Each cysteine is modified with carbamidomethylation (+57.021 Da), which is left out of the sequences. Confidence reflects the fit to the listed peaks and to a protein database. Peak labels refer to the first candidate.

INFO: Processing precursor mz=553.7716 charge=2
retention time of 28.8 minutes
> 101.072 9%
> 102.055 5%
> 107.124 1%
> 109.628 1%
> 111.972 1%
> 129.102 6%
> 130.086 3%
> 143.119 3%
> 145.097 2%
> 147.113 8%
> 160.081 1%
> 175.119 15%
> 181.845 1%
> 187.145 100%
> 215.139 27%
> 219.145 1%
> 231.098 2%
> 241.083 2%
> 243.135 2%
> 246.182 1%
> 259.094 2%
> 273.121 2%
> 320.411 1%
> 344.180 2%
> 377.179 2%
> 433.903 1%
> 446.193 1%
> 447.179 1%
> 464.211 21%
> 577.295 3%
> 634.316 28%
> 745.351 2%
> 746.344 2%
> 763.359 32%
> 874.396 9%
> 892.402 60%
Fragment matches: 175.119 is y1 +R | 377.179 is y3 +SD | 464.211 is y4 +S | 577.295 is y5 +L | 634.316 is y6 +G | 763.359 is y7 +E | 892.402 is y8 +E | 215.139 is b2 +TL | 344.180 is b3 +E | 273.121 is y2-NH3 | 745.351 is y7-H2O | 874.396 is y8-H2O | 187.145 is a2 | 231.098 is internal EE-CO | 241.083 is internal EE-H2O | 243.135 is internal LE | 259.094 is internal EE | 102.055 is Imm-E
Proposed peptide: TLEEGLSSDR [confident]
Chemical formula: C44H75N13O20 | Cleavages seen: 7 of 9 | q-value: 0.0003 | Measured neutral mass: 1105.529 Da | Order taken from the database: T1-L2, S8-D9

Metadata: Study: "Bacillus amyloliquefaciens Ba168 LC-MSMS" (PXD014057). The sample was obtained from Bacillus amyloliquefaciens. Protease used: trypsin. For these measurements the instrument was Q Exactive.